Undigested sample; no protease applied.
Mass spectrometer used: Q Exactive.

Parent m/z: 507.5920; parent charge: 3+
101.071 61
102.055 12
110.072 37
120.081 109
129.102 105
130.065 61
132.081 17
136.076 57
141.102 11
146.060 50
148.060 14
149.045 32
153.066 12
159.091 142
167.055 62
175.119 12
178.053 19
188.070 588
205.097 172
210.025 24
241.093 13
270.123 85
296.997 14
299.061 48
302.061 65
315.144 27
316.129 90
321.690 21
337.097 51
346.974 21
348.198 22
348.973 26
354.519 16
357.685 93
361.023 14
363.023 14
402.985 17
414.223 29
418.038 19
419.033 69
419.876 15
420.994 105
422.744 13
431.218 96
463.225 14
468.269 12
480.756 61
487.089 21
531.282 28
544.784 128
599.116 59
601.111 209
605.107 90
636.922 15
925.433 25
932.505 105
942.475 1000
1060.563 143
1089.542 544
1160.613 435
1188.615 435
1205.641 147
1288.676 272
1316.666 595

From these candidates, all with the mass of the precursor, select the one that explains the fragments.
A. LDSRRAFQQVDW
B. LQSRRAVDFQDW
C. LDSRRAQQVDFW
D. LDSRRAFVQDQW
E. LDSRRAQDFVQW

E = LDSRRAQDFVQW. Matched ions (b and y): 3 for A, 2 for B, 4 for C, 4 for D and 6 for E.

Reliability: 99%
Peaks accounted for: imm. Q 101.071, imm. F 120.081, imm. W 159.091, y1 205.097, y2-H2O 315.144, y2-NH3 316.129, b7²⁺ 414.223, b8-NH3²⁺ 463.225, b8-NH3 925.433, b8 942.475, b9 1089.542, a10 1160.613, b10 1188.615, a11 1288.676, b11 1316.666